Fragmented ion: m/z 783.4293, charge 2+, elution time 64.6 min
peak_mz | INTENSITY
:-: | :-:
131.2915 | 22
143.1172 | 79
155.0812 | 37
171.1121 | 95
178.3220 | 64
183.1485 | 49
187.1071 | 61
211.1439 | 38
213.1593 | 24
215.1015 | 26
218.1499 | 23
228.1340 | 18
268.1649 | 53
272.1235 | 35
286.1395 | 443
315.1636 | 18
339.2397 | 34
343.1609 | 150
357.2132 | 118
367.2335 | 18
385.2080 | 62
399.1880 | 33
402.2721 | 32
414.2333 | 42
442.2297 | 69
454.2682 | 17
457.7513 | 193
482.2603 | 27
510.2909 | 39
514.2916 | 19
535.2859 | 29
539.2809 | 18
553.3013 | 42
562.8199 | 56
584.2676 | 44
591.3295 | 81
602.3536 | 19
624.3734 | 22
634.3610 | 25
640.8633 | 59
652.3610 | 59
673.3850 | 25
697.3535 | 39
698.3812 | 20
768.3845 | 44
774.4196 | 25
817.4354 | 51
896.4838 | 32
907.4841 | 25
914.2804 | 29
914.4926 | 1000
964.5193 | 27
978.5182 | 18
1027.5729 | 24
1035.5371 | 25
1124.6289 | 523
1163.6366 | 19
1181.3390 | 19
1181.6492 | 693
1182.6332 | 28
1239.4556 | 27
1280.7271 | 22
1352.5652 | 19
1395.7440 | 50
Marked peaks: y2 +AK = 218.1499 | y4 +AL = 402.2721 | y6 +AE = 602.3536 | y7 +A = 673.3850 | y9 +GS = 817.4354 | y10 +P = 914.4926 | y10++ = 457.7513 | y11 +L = 1027.5729 | y11++ = 514.2916 | y12 +P = 1124.6289 | y12++ = 562.8199 | y13 +G = 1181.6492 | y13++ = 591.3295 | y14 +V = 1280.7271 | y14++ = 640.8633 | y15 +D = 1395.7440 | y15++ = 698.3812 | b2 +AV = 171.1121 | b3 +D = 286.1395 | b4 +V = 385.2080 | b5 +G = 442.2297 | b6 +P = 539.2809 | b7 +L = 652.3610 | b11 = 964.5193 | b12 +A = 1035.5371 | y10-H2O = 896.4838 | y13-H2O = 1163.6366 | b7-H2O = 634.3610 | a2 = 143.1172 | a4 = 357.2132 | a5 = 414.2333 | a7 = 624.3734 | p-H2O++ = 774.4196 | internal GP = 155.0812 | internal PL-CO = 183.1485 | internal VD-CO = 187.1071 | internal PL = 211.1439 | internal VD = 215.1015 | internal GPL = 268.1649 | internal DVG = 272.1235 | internal AAEA = 343.1609 | internal VGPL = 367.2335
Plausible peptides: {"AVDVGPLPGSAAEALAK": "secure"}
Elemental formula: C69H116N18O23; Monoisotopic mass: 1564.8461 Da; Mass error: -1.3 ppm; Matched intensity: 87%; Bond coverage: 12 of 16; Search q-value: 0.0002; Measured neutral mass: 1564.844 Da; Residues whose order the peaks leave open: A1-V2, G9-S10, A14-L15, A16-K17

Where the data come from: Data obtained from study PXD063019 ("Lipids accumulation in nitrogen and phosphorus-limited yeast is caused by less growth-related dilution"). The study's record names Yarrowia lipolytica and Rhodotorula toruloides. Sample details: strain: IFO0880; material: cells; method: label-free data-dependent acquisition, Orbitrap Fusion Lumos. The peptides come from proteins digested with trypsin. Fragmentation was done with HCD.